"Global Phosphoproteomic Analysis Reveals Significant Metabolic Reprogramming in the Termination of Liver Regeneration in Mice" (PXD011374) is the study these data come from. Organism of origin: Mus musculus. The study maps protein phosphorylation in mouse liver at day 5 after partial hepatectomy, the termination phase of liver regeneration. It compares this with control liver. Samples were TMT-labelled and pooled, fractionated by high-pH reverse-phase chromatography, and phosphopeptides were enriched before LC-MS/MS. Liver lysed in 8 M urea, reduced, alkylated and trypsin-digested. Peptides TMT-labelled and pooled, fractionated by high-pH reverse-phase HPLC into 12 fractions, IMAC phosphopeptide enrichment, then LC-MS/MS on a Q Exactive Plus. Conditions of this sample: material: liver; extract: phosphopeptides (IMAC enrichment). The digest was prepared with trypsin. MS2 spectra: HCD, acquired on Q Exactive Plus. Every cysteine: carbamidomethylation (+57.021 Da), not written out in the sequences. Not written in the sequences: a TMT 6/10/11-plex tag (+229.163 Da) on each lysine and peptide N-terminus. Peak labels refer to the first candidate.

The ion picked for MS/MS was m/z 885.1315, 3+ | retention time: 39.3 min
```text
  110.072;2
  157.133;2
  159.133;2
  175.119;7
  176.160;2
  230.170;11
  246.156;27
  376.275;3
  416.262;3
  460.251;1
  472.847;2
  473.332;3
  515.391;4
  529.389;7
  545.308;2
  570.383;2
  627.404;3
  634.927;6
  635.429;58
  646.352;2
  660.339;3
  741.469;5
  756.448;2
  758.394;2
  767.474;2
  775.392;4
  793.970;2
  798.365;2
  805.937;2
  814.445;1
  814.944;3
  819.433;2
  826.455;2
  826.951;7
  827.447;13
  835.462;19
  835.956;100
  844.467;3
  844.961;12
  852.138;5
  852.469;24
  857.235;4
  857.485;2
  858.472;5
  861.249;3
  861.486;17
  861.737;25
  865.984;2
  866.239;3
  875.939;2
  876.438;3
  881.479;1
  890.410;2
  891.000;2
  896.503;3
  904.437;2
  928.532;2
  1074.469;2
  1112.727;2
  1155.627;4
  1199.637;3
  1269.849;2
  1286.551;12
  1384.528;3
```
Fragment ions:
m/z 175.119: y1 +R
m/z 246.156: y2 +A
m/z 460.251: y4 +VD
m/z 775.392: y7 +VSE
m/z 1384.528: y12
m/z 472.847: b2 2+ +KK
m/z 529.389: b3 2+ +I
m/z 1269.849: b5 +PD
m/z 635.429: b5 2+
m/z 741.469: b7 2+ +PD
m/z 1074.469: y10-H3PO4
m/z 1286.551: y12-H3PO4
m/z 891.000: b10-H3PO4 2+
m/z 1155.627: b15-H3PO4 2+
m/z 852.469: prec-H3PO4 3+
m/z 230.170: whole tag
Suggested sequence: KKIPDPDS[Phospho]DDVSEVDAR
How sure: very high
Modifications: phosphorylation on S8 | Explained intensity: 37% | Cleavages seen: 8 of 16 | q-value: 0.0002 | Taxon: Mus musculus | Precursor neutral mass: 2652.373 Da | Order not shown by the fragments: K1-K2, P4-D5, P6-D7, S8-D10, V11-E13, V14-D15